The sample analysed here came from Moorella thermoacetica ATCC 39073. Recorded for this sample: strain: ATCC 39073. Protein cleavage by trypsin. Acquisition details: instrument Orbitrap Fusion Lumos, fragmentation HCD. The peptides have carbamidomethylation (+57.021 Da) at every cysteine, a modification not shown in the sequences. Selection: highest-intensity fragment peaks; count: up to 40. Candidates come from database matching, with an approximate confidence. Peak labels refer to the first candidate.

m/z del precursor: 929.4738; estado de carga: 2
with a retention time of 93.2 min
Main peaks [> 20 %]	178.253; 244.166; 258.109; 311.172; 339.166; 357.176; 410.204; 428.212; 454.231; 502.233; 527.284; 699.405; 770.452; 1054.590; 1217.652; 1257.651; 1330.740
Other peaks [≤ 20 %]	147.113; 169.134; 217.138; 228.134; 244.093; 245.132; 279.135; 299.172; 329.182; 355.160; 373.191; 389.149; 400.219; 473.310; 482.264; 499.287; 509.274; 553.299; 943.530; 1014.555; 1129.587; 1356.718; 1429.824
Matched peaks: y1 (147.11), y2 (244.17), y9 (943.53), y11 (1129.59), y13 (1257.65), y14 (1356.72), b2 (245.13), b3 (373.19), b4 (502.23), a2 (217.14), int(VGA) (228.13), int(ADA) (258.11), int(AGGI) (299.17), int(MQE) (389.15)
Match: LMQEVGADAGGIDLMLPK - 0.99
Formula: C80H136N20O26S2; Theoretical neutral mass: 1856.9376 Da; Precursor mass error: -2.5 ppm; Cleavages seen: 8 of 17; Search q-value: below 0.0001; Observed mass: 1856.933 Da
Likely co-fragmented peptide: EGGLAVLYGNLAPEGAVVK, 2+, precursor 929.01. Ions: b3 (244.09), b4 (357.18), b5 (428.21), y5 (473.31), b6 (527.28), y7 (699.41), y11 (1054.59), y12 (1217.65), y13 (1330.74)